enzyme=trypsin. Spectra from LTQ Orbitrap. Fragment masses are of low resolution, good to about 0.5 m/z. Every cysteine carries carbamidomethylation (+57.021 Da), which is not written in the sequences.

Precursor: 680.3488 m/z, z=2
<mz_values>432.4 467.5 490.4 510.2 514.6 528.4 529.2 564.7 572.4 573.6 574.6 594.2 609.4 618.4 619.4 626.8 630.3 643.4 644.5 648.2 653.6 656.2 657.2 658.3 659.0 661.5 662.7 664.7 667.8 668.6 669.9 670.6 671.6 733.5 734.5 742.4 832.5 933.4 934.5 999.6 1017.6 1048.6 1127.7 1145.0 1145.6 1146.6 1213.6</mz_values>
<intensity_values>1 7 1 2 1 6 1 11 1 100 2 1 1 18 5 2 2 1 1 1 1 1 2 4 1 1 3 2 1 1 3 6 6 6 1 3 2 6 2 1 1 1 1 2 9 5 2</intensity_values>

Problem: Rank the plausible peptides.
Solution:
- TLPDTVDWREK: 99%

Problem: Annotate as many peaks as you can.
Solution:
467.5 y7++
528.4 b5
529.2 b5 isotope
564.7 y9-H2O++ or y9-NH3++
573.6 y9++
618.4 y4
619.4 y4 isotope
671.6 parent-H2O++
733.5 y5
734.5 y5 isotope
742.4 b7
933.4 y7
934.5 y7 isotope
1145.6 y9
1146.6 y9 isotope

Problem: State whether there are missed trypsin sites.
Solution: 1 missed, following R9.